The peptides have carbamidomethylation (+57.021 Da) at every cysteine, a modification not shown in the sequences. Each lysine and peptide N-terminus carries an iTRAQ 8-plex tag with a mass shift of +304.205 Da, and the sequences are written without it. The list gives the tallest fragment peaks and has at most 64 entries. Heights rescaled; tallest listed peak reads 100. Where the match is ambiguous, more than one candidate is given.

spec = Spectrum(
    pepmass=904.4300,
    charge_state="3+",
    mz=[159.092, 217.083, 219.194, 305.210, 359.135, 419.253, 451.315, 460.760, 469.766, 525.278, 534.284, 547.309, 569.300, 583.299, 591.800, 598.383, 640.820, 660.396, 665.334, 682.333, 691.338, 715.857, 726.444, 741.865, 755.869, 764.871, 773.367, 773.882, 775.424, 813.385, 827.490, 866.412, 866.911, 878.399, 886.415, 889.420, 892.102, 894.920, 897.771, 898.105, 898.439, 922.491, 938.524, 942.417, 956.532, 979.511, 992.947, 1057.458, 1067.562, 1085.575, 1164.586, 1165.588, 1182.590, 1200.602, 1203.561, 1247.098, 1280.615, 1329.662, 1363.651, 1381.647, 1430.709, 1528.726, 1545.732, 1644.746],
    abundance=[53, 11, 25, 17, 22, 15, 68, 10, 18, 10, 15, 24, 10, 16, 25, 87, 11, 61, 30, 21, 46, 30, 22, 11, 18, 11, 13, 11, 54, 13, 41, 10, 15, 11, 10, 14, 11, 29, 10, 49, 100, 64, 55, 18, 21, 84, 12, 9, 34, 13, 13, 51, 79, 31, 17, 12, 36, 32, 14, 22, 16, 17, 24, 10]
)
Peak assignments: no ion series assigned
ID: no confident match
Precursor neutral mass: 2710.268 Da

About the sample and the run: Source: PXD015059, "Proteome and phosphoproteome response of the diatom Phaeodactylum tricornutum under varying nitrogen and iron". The sample was sourced from Phaeodactylum tricornutum. Sample details: material: cells. Cleavage enzyme: trypsin. MS used: LTQ Orbitrap Velos.